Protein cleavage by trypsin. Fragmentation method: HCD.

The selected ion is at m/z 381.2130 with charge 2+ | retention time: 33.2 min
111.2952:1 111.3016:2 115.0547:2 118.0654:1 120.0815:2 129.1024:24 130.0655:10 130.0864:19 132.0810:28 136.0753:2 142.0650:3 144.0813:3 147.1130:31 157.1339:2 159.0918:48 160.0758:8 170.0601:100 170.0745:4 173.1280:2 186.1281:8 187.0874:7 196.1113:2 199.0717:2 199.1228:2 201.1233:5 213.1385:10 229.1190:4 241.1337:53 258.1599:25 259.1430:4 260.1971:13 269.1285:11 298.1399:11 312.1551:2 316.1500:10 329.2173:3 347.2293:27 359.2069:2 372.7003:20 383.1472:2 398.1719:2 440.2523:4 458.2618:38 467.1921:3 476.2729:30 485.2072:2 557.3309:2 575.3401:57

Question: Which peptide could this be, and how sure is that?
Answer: WVESLK (0.99)

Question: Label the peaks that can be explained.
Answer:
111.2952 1 ?
111.3016 2 ?
115.0547 2 ?
118.0654 1 ?
120.0815 2 ?
129.1024 24 y1-18
130.0655 10 ?
130.0864 19 y1-17
132.0810 28 ?
136.0753 2 ?
142.0650 3 ?
144.0813 3 ?
147.1130 31 y1
157.1339 2 ?
159.0918 48 Imm-W
160.0758 8 ?
170.0601 100 ?
170.0745 4 ?
173.1280 2 internal-SL-28
186.1281 8 ?
187.0874 7 ?
196.1113 2 ?
199.0717 2 ?
199.1228 2 ?
201.1233 5 internal-SL
213.1385 10 ?
229.1190 4 internal-VE
241.1337 53 ?
258.1599 25 a2
259.1430 4 ?
260.1971 13 y2
269.1285 11 ?
298.1399 11 internal-VES-18
312.1551 2 ?
316.1500 10 internal-VES
329.2173 3 y3-18
347.2293 27 y3
359.2069 2 ?
372.7003 20 p-17(2+)
383.1472 2 ?
398.1719 2 ?
440.2523 4 ?
458.2618 38 y4-18
467.1921 3 ?
476.2729 30 y4
485.2072 2 ?
557.3309 2 y5-18
575.3401 57 y5

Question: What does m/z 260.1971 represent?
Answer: The ion y2 gives the peak at m/z 260.1971; it corresponds to the last 2 residues (LK), charge 1+.

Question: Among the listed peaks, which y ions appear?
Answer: y1, y2, y3, y4 and y5.

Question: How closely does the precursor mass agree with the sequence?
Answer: Calculation gives m/z 381.2132, hence an error of -0.6 ppm.